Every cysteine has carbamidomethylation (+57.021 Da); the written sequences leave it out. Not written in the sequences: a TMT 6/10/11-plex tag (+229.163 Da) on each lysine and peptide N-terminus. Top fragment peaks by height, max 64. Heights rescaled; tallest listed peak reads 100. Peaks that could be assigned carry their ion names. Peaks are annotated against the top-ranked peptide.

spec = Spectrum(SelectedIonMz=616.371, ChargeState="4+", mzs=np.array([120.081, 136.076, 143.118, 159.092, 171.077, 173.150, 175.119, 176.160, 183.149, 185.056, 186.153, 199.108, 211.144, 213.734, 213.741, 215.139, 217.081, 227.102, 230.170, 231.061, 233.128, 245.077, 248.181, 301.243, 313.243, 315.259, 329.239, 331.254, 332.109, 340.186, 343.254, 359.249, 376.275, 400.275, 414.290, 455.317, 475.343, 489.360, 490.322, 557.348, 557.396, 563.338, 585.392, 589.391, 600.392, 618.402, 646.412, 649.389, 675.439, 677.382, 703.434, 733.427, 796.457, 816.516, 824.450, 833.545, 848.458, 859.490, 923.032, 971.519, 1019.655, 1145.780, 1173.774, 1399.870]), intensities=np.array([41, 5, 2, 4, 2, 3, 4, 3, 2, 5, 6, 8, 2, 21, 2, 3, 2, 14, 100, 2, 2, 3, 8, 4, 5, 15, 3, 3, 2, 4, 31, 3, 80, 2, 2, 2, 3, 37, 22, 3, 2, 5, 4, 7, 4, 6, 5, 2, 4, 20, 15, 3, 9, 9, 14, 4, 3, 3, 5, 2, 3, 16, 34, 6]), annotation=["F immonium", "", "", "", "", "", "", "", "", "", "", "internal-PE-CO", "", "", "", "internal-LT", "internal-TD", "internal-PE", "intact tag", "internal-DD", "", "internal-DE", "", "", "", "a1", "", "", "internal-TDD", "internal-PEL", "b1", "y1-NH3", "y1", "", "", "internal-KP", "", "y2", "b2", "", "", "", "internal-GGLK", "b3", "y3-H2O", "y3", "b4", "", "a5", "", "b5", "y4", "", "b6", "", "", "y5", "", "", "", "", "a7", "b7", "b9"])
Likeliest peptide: IFVGGLKPELTDDEIK picked at isotope +1 - very likely, 90%
Molecular formula: C105[13C]12H192N21[15N]3O32
Intensity explained: 75%
Backbone bonds with an ion: 13 of 15
Measured neutral mass: 2461.455 Da (M+1 peak)
Stretches of unproven order: P8-E9, L10-T11

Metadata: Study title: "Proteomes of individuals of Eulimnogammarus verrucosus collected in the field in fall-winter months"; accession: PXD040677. The sample: organism: Eulimnogammarus verrucosus; material: whole body; setting: lake littoral, field collected. Digest: trypsin. Spectra from Q Exactive HF. Note that fragments of known charge are reported as if singly charged.